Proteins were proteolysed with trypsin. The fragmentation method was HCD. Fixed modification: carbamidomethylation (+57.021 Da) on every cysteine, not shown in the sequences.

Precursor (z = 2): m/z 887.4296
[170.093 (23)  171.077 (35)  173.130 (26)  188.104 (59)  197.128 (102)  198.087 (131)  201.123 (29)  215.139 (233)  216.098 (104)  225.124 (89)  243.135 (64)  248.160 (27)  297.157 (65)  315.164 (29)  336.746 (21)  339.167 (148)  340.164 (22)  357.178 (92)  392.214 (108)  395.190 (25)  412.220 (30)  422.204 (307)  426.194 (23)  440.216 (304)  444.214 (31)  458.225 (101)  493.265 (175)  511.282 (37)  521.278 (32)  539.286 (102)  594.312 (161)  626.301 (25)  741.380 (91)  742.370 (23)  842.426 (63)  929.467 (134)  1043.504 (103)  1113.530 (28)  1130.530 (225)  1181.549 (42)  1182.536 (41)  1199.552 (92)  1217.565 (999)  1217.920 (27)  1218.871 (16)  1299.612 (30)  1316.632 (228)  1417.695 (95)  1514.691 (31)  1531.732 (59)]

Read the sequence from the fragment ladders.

The precursor, m/z 887.4296 with charge state 2+, has neutral mass 1772.845 Da.

y series, C-terminal end first, starting from the mass of water plus a proton (19.018):
y2 248.160: +229.142 = possibly K + T
y4 392.214: +144.054 = possibly G + S
y5 493.265: +101.051 = T
y6 594.312: +101.047 = T
y7 741.380: +147.068 = F
y8 842.426: +101.046 = T
y9 929.467: +87.041 = S
y10 1043.504: +114.037 = N
y11 1130.530: +87.026 = S
y12 1217.565: +87.035 = S
y13 1316.632: +99.067 = V
y14 1417.695: +101.063 = T
y15 1531.732: +114.037 = N
Last y -> MH+ (whole peptide): 242.12 = possibly E + L/I, or K + N, or N + Q

Reading from the N-terminal end, the b series starts at a proton (1.007):
b2 243.135: +242.128 = possibly E + L/I, or K + N
b3 357.178: +114.043 = N
b4 458.225: +101.047 = T

Result: (242.128 Da)NTVSSNSTFTT(144.054 Da)(229.142 Da), incomplete where a mass is shown.

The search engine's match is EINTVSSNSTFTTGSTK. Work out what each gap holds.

The gap of 242.128 is EI, calculated 242.127.
The gap of 144.054 is GS, calculated 144.053.
The gap of 229.142 is TK, calculated 229.143.
Its calculated mass is 1772.843 Da, and the precursor gives 1772.845.

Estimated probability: 0.99
Peaks accounted for:
248.16  y2
392.21  y4
493.27  y5
594.31  y6
741.38  y7
842.43  y8
929.47  y9
1043.50  y10
1130.53  y11
1217.57  y12
1316.63  y13
1417.70  y14
1531.73  y15
243.14  b2
357.18  b3
458.23  b4
1199.55  y12-H2O
1299.61  y13-NH3
1514.69  y15-NH3
225.12  b2-H2O
339.17  b3-H2O
440.22  b4-H2O
539.29  b5-H2O
215.14  a2
173.13  TV-CO internal
188.10  NT-CO internal
198.09  NT-H2O internal
201.12  TV internal
216.10  NT internal